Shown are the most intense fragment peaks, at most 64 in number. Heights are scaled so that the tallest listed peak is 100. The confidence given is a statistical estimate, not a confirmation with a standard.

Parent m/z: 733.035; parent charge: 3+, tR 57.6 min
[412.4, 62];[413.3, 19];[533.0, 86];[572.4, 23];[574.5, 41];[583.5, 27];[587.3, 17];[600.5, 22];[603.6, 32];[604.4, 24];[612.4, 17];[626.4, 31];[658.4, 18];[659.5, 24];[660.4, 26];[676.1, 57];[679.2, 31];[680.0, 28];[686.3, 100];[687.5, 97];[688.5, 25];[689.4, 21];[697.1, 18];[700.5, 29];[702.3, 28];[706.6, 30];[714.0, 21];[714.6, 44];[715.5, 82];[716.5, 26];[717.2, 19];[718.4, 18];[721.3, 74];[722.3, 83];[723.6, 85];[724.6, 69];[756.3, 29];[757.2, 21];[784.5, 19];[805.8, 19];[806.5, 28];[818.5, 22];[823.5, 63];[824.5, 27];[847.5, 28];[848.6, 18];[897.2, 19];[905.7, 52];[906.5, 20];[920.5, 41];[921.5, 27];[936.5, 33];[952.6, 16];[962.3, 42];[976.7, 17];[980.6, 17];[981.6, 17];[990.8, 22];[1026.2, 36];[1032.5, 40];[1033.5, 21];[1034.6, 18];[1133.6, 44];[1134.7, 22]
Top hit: MRE[+57.0215]IVHLQTGQC[+57.0215]GNQIGAK - possible / M[+57.0215]REIVHLQTGQC[+57.0215]GNQIGAK - unlikely
Fragment ions for the first candidate:
[412.4, 62] <b6++>;[413.3, 19] <unassigned>;[533.0, 86] <b8++>;[572.4, 23] <unassigned>;[574.5, 41] <unassigned>;[583.5, 27] <b9++>;[587.3, 17] <b4>;[600.5, 22] <unassigned>;[603.6, 32] <unassigned>;[604.4, 24] <unassigned>;[612.4, 17] <unassigned>;[626.4, 31] <unassigned>;[658.4, 18] <a5>;[659.5, 24] <unassigned>;[660.4, 26] <unassigned>;[676.1, 57] <b11++>;[679.2, 31] <unassigned>;[680.0, 28] <unassigned>;[686.3, 100] <b5>;[687.5, 97] <y7>;[688.5, 25] <y7 iso1>;[689.4, 21] <unassigned>;[697.1, 18] <unassigned>;[700.5, 29] <unassigned>;[702.3, 28] <unassigned>;[706.6, 30] <unassigned>;[714.0, 21] <unassigned>;[714.6, 44] <unassigned>;[715.5, 82] <unassigned>;[716.5, 26] <unassigned>;[717.2, 19] <unassigned>;[718.4, 18] <unassigned>;[721.3, 74] <unassigned>;[722.3, 83] <unassigned>;[723.6, 85] <unassigned>;[724.6, 69] <unassigned>;[756.3, 29] <y14++ or b12++>;[757.2, 21] <unassigned>;[784.5, 19] <b13++>;[805.8, 19] <unassigned>;[806.5, 28] <unassigned>;[818.5, 22] <unassigned>;[823.5, 63] <b6>;[824.5, 27] <b6 iso1>;[847.5, 28] <y8>;[848.6, 18] <y8 iso1>;[897.2, 19] <unassigned>;[905.7, 52] <b15++>;[906.5, 20] <unassigned>;[920.5, 41] <unassigned>;[921.5, 27] <unassigned>;[936.5, 33] <b7>;[952.6, 16] <unassigned>;[962.3, 42] <b16++>;[976.7, 17] <unassigned>;[980.6, 17] <unassigned>;[981.6, 17] <unassigned>;[990.8, 22] <b17++>;[1026.2, 36] <b18++>;[1032.5, 40] <y10>;[1033.5, 21] <unassigned>;[1034.6, 18] <unassigned>;[1133.6, 44] <y11>;[1134.7, 22] <y11 iso1>

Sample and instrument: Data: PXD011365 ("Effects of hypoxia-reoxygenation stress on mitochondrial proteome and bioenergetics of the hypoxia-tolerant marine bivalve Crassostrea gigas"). The sample originates from Magallana gigas. Conditions of this sample: material: gill mitochondria; extract: phosphoprotein-enriched mitochondrial proteins. Cleavage enzyme: trypsin. Peptides were fragmented with CID. Fragment m/z values are accurate only to about 0.5.